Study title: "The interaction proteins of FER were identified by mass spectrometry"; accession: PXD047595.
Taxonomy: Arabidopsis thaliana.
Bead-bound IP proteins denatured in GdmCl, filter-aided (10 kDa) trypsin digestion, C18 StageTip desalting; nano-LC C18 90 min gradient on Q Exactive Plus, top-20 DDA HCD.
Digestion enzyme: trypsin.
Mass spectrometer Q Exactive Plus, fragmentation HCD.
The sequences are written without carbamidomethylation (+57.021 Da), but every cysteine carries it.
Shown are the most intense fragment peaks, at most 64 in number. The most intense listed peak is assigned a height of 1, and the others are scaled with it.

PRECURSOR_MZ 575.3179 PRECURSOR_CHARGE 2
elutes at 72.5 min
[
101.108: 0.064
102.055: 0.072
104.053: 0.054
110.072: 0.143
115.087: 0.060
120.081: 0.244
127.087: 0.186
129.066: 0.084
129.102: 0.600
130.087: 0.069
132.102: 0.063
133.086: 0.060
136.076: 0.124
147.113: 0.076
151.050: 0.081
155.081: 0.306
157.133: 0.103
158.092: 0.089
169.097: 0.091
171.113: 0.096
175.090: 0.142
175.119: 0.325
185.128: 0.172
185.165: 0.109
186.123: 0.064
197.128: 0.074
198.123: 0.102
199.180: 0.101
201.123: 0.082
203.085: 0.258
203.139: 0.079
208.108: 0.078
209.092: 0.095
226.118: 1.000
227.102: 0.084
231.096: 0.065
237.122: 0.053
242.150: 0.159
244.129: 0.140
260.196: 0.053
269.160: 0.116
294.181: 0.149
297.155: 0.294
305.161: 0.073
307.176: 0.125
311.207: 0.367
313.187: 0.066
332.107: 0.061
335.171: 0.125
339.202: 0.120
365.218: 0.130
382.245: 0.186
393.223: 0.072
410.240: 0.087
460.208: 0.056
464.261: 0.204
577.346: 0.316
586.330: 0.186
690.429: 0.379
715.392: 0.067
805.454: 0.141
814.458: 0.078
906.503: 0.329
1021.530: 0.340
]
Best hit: KDTDILAAFR, 99%
PTMs: none
Monoisotopic mass: 1148.6190 Da
Precursor error: +2.0 ppm
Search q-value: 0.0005
Specificity: one end was not made by the enzyme
Order not fixed by the main ion series: A8-F9
Peaks accounted for:
[
101.108: 0.064 [a1]
102.055: 0.072 [?]
104.053: 0.054 [?]
110.072: 0.143 [?]
115.087: 0.060 [?]
120.081: 0.244 [immonium F]
127.087: 0.186 [?]
129.066: 0.084 [?]
129.102: 0.600 [?]
130.087: 0.069 [?]
132.102: 0.063 [?]
133.086: 0.060 [?]
136.076: 0.124 [?]
147.113: 0.076 [?]
151.050: 0.081 [?]
155.081: 0.306 [?]
157.133: 0.103 [?]
158.092: 0.089 [y1-NH3]
169.097: 0.091 [?]
171.113: 0.096 [?]
175.090: 0.142 [?]
175.119: 0.325 [y1]
185.128: 0.172 [?]
185.165: 0.109 [?]
186.123: 0.064 [?]
197.128: 0.074 [?]
198.123: 0.102 [?]
199.180: 0.101 [?]
201.123: 0.082 [?]
203.085: 0.258 [?]
203.139: 0.079 [?]
208.108: 0.078 [?]
209.092: 0.095 [?]
226.118: 1.000 [b2-H2O]
227.102: 0.084 [b2-NH3]
231.096: 0.065 [?]
237.122: 0.053 [?]
242.150: 0.159 [?]
244.129: 0.140 [b2]
260.196: 0.053 [?]
269.160: 0.116 [?]
294.181: 0.149 [?]
297.155: 0.294 [?]
305.161: 0.073 [y2-NH3]
307.176: 0.125 [?]
311.207: 0.367 [?]
313.187: 0.066 [?]
332.107: 0.061 [DTD internal]
335.171: 0.125 [?]
339.202: 0.120 [?]
365.218: 0.130 [?]
382.245: 0.186 [?]
393.223: 0.072 [y3]
410.240: 0.087 [?]
460.208: 0.056 [b4]
464.261: 0.204 [y4]
577.346: 0.316 [y5]
586.330: 0.186 [?]
690.429: 0.379 [y6]
715.392: 0.067 [?]
805.454: 0.141 [y7]
814.458: 0.078 [?]
906.503: 0.329 [y8]
1021.530: 0.340 [y9]
]